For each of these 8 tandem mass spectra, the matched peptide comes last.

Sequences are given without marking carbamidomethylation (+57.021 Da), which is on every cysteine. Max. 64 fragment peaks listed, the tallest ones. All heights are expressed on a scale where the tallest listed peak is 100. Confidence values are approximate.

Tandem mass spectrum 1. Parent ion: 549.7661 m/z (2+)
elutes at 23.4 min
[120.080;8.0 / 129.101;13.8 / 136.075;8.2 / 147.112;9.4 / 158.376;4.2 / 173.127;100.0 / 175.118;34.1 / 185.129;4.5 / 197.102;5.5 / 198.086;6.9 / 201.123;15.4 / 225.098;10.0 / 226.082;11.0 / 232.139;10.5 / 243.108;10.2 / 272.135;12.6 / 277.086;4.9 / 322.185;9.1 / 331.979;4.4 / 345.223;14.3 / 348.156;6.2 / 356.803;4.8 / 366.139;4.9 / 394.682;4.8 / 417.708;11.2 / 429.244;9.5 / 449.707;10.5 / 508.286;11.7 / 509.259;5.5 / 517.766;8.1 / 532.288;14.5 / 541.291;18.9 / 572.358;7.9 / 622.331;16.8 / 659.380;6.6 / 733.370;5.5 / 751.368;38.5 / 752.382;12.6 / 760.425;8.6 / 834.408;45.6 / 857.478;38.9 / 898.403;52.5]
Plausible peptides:
* SIM[Oxidation]ENYGIR - 99%
PTMs: oxidation on M3
Formula: C46H75N13O16S
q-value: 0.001
Source protein: RNA-directed RNA polymerase (rrf-1, G5ECM1)
Measured neutral mass: 1097.518 Da
Peaks accounted for: 175.12 = y1+, 345.22 = y3+, 508.29 = y4+, 622.33 = y5+, 751.37 = y6+, 898.40 = y7+, 449.71 = y7++, 201.12 = b2+, 348.16 = b3+, 733.37 = y6-H2O+, 834.41 = y7-CH4SO+, 417.71 = y7-CH4SO++, 173.13 = a2+, 517.77 = prec-CH4SO++, 277.09 = int M[Oxidation]E, 136.08 = Imm-Y

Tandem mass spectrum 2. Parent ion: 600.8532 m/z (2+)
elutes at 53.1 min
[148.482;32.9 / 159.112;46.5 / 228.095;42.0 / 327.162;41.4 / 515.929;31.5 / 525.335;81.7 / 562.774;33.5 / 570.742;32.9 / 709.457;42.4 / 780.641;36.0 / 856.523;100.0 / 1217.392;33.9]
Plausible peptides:
* SASVFAIPALPK - 90%
PTMs: none
Formula: C57H93N13O15
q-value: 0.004
Source protein: CENP-C-like protein HCP-4 (hcp-4, G5EDA3)
Measured neutral mass: 1199.692 Da
Peaks accounted for: 525.34 = y5+, 709.46 = y7+, 856.52 = y8+, 228.10 = b3-H2O+, 327.16 = b4-H2O+

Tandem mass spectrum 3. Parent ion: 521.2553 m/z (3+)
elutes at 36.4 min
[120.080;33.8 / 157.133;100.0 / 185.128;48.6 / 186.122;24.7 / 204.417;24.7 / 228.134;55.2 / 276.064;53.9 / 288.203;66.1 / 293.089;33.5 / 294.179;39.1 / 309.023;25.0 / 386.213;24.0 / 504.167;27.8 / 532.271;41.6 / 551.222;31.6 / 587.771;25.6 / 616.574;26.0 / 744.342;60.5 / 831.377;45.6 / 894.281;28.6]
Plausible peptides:
* ALANLTM[Oxidation]SPDEDLR - 90%
PTMs: oxidation on M7
Formula: C64H108N18O25S
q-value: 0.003
Source protein: Armadillo-type protein (CELE_Y38E10A.22, H2KMK6)
Measured neutral mass: 1560.744 Da
Peaks accounted for: 288.20 = y2+, 532.27 = y4+, 744.34 = y6+, 831.38 = y7+, 185.13 = b2+, 587.77 = y10-H2O++, 157.13 = a2+, 228.13 = int NL

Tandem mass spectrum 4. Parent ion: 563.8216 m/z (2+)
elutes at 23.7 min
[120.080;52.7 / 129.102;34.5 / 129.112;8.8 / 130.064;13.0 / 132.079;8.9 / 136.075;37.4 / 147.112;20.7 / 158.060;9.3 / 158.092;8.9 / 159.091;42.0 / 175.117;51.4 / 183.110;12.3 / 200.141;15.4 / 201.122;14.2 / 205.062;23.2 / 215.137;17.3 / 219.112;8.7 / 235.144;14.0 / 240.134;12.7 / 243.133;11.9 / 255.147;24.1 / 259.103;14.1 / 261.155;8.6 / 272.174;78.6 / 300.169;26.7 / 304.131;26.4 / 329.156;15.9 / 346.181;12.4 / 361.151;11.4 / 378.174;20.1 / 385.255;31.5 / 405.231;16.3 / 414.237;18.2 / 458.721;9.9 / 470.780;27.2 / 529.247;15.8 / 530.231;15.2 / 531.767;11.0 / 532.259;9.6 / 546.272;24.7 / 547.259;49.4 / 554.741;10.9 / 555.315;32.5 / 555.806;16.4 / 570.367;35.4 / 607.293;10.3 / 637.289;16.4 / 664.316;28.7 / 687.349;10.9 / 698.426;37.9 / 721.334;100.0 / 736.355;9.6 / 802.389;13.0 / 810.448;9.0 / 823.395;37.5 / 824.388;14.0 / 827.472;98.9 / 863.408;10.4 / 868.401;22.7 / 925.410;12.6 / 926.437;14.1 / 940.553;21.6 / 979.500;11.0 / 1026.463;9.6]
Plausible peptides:
* WLEQGKPLR - 99%
PTMs: none
Formula: C52H83N15O13
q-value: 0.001
Source protein: WD_REPEATS_REGION domain-containing protein (sec-31, G5EFY6)
Measured neutral mass: 1125.629 Da
Peaks accounted for: 175.12 = y1+, 385.26 = y3+, 570.37 = y5+, 698.43 = y6+, 827.47 = y7+, 414.24 = y7++, 940.55 = y8+, 470.78 = y8++, 300.17 = b2+, 158.09 = y1-NH3+, 810.45 = y7-NH3+, 405.23 = y7-H2O++, 272.17 = a2+, 129.11 = Imm-R, 159.09 = Imm-W

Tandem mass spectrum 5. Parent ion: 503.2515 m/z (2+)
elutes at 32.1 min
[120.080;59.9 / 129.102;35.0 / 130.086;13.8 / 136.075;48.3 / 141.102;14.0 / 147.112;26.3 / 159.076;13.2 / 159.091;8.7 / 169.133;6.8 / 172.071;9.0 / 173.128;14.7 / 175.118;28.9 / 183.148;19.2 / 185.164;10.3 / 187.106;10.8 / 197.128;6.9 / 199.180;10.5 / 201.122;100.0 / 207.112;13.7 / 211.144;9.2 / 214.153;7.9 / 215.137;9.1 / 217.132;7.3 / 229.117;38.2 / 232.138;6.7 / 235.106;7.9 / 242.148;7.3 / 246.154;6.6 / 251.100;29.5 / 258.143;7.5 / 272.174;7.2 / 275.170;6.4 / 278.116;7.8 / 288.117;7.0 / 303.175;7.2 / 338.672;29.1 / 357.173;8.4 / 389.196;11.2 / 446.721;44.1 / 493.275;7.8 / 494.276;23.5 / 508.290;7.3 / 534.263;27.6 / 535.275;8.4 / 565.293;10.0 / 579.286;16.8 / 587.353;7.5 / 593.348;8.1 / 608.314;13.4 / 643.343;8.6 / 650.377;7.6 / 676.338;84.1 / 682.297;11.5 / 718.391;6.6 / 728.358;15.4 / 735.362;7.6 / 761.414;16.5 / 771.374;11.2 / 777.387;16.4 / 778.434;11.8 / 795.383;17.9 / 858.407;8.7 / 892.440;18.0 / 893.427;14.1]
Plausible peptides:
* DLTPFEQR - 95%
PTMs: none
Formula: C44H68N12O15
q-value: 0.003
Source protein: AO13 ankyrin (unc-44, Q17343)
Measured neutral mass: 1004.488 Da
Peaks accounted for: 175.12 = y1+, 303.18 = y2+, 579.29 = y4+, 676.34 = y5+, 338.67 = y5++, 777.39 = y6+, 389.20 = y6++, 229.12 = b2+, 201.12 = a2+, 120.08 = Imm-F

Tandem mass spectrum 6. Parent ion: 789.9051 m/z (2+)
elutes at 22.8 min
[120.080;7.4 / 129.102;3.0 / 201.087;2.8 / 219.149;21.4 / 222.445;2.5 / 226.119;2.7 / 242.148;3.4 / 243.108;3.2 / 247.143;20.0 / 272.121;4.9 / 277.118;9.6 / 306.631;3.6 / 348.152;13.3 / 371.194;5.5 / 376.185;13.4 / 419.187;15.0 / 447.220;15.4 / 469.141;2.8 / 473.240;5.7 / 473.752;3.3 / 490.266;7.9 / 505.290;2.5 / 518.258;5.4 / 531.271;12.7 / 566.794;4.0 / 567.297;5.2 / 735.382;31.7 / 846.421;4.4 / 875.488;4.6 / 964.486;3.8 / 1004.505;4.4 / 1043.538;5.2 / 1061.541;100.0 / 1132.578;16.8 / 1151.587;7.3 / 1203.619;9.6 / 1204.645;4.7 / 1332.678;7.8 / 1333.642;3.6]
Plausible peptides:
* VFEAAPTQPSTTTTK - 90%
PTMs: none
Formula: C69H111N17O25
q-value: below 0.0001
Source protein: Isoform b of Cyclin-dependent kinase 12 (cdk-12, P46551-3)
Measured neutral mass: 1577.796 Da
Peaks accounted for: 735.38 = y7+, 964.49 = y9+, 1061.54 = y10+, 531.27 = y10++, 1132.58 = y11+, 566.79 = y11++, 1203.62 = y12+, 1332.68 = y13+, 247.14 = b2+, 376.19 = b3+, 447.22 = b4+, 518.26 = b5+, 129.10 = y1-H2O+, 846.42 = y8-NH3+, 1043.54 = y10-H2O+, 219.15 = a2+, 490.27 = a5+, 201.09 = int EA, 226.12 = int QP, 272.12 = int EAA, 277.12 = int FE, 348.15 = int FEA, 419.19 = int FEAA, 120.08 = Imm-F, 567.30 = y11++ 13C

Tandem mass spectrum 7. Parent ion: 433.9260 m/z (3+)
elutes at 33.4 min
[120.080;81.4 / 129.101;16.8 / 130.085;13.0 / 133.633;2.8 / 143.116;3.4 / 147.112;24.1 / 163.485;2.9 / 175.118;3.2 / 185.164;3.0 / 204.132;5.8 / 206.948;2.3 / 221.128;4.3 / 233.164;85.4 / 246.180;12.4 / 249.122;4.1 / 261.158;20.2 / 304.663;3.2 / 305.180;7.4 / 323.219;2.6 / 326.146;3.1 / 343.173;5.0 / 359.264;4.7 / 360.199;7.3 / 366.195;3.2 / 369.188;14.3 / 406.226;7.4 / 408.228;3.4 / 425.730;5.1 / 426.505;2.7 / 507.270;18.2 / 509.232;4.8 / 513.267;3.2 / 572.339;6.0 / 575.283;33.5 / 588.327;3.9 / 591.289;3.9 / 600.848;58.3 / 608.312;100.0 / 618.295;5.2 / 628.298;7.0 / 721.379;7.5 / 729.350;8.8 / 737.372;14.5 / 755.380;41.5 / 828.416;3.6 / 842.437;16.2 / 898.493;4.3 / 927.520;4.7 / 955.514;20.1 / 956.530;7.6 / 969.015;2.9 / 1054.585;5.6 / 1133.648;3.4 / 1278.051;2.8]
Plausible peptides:
* VGGRLEDTILVK - 99%
PTMs: none
Formula: C57H102N16O18
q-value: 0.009
Source protein: T-complex protein 1 subunit epsilon (cct-5, P47209)
Measured neutral mass: 1298.756 Da
Peaks accounted for: 147.11 = y1+, 246.18 = y2+, 359.26 = y3+, 572.34 = y10++, 600.85 = y11++, 828.42 = b8+, 1054.59 = b10+, 130.09 = y1-NH3+, 129.10 = a2+

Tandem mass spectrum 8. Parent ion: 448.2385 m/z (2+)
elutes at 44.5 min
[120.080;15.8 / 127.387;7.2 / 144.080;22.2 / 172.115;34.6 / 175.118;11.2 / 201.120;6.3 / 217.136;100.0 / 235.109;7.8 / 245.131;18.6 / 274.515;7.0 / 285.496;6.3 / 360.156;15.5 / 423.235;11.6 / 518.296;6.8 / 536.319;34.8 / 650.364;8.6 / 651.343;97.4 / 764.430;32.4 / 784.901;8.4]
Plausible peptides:
* MLDITFR - 99%
PTMs: none
Formula: C40H66N10O11S
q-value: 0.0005
Source protein: ABC transporter, class E (abce-1, Q9U2K8)
Measured neutral mass: 894.462 Da
Peaks accounted for: 175.12 = y1+, 423.24 = y3+, 536.32 = y4+, 651.34 = y5+, 764.43 = y6+, 245.13 = b2+, 360.16 = b3+, 217.14 = a2+, 120.08 = Imm-F

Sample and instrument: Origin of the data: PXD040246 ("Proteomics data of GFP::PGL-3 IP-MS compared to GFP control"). The origin of the sample is Caenorhabditis elegans. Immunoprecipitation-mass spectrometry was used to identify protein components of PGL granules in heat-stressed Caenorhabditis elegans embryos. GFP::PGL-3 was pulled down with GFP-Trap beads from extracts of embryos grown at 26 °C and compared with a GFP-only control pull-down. Embryo extracts incubated with GFP-Trap beads, washed, boiled in SDS buffer, SDS-PAGE and in-gel digestion; nanoLC (C18, 73-min gradient) on Orbitrap Exploris 480 with FAIMS Pro (CV -45/-65), DDA, label-free quantification. The proteins had been digested by trypsin. MS2 spectra: HCD, acquired on Orbitrap Exploris 480.